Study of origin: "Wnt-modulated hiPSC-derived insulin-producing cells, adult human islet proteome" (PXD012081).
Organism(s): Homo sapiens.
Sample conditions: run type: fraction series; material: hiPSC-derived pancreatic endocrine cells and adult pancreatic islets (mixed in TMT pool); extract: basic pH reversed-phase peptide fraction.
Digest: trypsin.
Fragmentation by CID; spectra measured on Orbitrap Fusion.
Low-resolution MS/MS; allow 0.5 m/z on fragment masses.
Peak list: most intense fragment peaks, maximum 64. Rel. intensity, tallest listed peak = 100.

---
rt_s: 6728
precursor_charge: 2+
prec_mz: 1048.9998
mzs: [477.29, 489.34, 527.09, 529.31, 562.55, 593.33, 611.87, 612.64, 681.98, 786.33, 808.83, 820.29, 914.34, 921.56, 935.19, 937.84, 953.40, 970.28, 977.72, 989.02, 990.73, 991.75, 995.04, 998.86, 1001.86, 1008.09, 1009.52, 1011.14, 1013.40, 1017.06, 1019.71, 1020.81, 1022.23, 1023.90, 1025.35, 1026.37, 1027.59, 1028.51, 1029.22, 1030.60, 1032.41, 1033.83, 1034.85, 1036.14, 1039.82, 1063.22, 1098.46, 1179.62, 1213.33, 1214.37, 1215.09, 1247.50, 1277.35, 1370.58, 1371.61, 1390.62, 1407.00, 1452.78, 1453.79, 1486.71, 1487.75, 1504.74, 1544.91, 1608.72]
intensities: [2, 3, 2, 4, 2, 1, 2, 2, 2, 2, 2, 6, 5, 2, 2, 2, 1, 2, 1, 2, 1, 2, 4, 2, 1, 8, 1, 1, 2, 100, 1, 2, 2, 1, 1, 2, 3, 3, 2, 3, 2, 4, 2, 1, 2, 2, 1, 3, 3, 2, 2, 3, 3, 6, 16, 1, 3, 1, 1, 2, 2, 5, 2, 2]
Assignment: [+229.1629]-M[+15.9949]TDQEAIQDLW[+31.9898]QWR
Chance of being right: 0.85
Modifications: a TMT 6/10/11-plex tag on the N-terminus, oxidation on M1 and dioxidation on W11; Calculated monoisotopic mass: 2095.9836 Da; Mass error: +0.7 ppm; From protein: Nucleophosmin (NPM1, P06748); Residues: 278-291; Observed mass: 2095.985 Da; Residues whose order the peaks leave open: M1-D3, Q4-E5, A6-I7, Q8-D9, L10-W11, Q12-R14
Matched peaks:
y3 +QWR: 489.34
y5 +LW[+31.9898]: 820.29
y7 +QD: 1063.22
y9 +AI: 1247.50
y11 +QE: 1504.74
b9: 1277.35
b11 +LW[+31.9898]: 1608.72
prec-H2O++: 1039.82